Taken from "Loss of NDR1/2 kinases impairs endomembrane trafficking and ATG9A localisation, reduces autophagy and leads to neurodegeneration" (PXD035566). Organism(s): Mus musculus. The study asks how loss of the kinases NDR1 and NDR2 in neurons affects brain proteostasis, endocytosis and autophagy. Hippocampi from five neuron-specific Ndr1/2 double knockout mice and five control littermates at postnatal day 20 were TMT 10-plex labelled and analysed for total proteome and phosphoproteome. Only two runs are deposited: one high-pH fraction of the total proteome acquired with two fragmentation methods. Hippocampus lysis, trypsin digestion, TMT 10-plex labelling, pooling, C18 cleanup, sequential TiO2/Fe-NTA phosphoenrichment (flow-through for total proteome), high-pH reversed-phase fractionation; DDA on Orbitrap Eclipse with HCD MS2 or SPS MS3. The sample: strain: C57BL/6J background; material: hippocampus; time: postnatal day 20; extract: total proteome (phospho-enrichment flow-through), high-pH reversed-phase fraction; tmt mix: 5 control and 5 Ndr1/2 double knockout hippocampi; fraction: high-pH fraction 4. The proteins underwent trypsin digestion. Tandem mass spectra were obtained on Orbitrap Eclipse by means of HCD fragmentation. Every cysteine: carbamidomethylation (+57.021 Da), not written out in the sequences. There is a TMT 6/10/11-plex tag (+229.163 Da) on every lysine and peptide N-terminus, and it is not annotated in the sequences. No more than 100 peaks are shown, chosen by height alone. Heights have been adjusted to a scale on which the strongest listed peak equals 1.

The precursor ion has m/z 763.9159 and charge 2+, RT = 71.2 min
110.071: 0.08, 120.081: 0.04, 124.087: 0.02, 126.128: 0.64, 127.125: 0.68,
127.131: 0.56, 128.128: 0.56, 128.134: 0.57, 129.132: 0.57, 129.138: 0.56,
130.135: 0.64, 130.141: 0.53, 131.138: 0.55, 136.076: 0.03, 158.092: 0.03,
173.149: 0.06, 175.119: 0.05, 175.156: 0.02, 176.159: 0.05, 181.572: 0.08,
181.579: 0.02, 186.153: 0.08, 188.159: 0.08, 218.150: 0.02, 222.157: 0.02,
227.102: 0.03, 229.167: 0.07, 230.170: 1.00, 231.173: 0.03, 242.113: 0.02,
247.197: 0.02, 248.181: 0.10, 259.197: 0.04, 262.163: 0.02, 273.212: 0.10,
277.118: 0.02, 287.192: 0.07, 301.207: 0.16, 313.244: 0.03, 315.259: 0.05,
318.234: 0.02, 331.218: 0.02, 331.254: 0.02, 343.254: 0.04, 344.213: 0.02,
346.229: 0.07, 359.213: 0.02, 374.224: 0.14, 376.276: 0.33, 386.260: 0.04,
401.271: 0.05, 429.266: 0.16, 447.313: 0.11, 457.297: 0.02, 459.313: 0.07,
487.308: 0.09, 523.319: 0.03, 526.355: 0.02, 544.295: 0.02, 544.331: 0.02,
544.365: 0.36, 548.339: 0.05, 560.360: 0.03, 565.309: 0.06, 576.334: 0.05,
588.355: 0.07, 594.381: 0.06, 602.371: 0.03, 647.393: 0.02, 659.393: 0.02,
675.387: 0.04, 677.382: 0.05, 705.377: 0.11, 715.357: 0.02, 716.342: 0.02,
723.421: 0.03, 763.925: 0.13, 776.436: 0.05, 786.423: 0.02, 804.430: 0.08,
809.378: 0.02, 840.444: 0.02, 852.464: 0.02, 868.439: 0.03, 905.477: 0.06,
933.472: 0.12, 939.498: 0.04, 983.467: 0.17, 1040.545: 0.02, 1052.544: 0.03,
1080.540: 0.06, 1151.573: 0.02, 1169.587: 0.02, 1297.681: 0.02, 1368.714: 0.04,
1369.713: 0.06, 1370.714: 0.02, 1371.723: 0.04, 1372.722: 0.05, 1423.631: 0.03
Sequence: AQFEYDPAK
How sure: 0.99
Next best: -
PTMs: only the fixed ones | Molecular formula: C65[13C]8H109N13[15N]2O20 | Monoisotopic mass: 1525.8182 Da | Share of listed intensity explained: 75% | Backbone bonds with an ion: 8 of 8 | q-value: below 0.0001 | From protein: Peripheral plasma membrane protein CASK (Cask, O70589) | Location: 619-627 | Organism: Mus musculus | Order taken from the database: none
Explained peaks:
m/z 230.170: intact tag
m/z 127.125: tag reporter
m/z 130.135: tag reporter
m/z 126.128: tag reporter
m/z 129.132: tag reporter
m/z 128.134: tag reporter
m/z 128.128: tag reporter
m/z 129.138: tag reporter
m/z 127.131: tag reporter
m/z 131.138: tag reporter
m/z 130.141: tag reporter
m/z 544.365: y3+
m/z 376.276: y1+
m/z 983.467: b6+
m/z 429.266: b2+
m/z 301.207: b1+
m/z 447.313: y2+
m/z 705.377: b4+
m/z 273.212: a1+
m/z 548.339: a3+
m/z 677.382: a4+
m/z 576.334: b3+
m/z 401.271: a2+
m/z 120.081: Imm-F
m/z 136.076: Imm-Y
m/z 231.173: intact tag iso1
m/z 868.439: b5+
m/z 526.355: y3-H2O+
m/z 840.444: a5+
m/z 659.393: y4+